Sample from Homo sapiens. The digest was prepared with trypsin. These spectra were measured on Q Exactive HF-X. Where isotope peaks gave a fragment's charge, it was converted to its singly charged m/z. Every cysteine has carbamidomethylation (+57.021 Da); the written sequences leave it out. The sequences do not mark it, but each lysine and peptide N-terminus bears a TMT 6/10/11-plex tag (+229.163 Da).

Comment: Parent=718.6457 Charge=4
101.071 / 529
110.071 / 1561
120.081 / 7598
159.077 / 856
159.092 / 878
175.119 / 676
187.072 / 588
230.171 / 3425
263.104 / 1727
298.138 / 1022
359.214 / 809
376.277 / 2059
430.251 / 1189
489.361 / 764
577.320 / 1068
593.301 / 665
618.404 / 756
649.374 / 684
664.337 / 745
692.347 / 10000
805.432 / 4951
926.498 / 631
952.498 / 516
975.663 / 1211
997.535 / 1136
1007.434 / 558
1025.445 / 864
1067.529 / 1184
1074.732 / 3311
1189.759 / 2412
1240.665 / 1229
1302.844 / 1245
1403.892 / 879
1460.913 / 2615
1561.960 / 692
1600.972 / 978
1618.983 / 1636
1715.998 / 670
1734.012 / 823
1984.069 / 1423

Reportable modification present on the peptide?
Modifications to report: none.

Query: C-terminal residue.
Lysine, K.

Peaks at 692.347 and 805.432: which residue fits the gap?
The gap is 113.085, which matches leucine or isoleucine (L/I), residue mass 113.084.

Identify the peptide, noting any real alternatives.
EAFDLFDADGTGTIDVKELK (0.99)

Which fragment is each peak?
mz,ion
376.28,y1
489.36,y2
618.40,y3
975.66,y4
1074.73,y5
1189.76,y6
1302.84,y7
1403.89,y8
1460.91,y9
1561.96,y10
1618.98,y11
1734.01,y12
359.21,b1
430.25,b2
577.32,b3
692.35,b4
805.43,b5
952.50,b6
1067.53,b7
1600.97,y11-H2O
1716.00,y12-H2O
159.08,int GT
187.07,int DA
263.10,int FD
120.08,immonium F
230.17,cleaved tag

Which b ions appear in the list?
b1, b2, b3, b4, b5, b6 and b7.

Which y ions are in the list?
y1, y2, y3, y4, y5, y6, y7, y8, y9, y10, y11 and y12.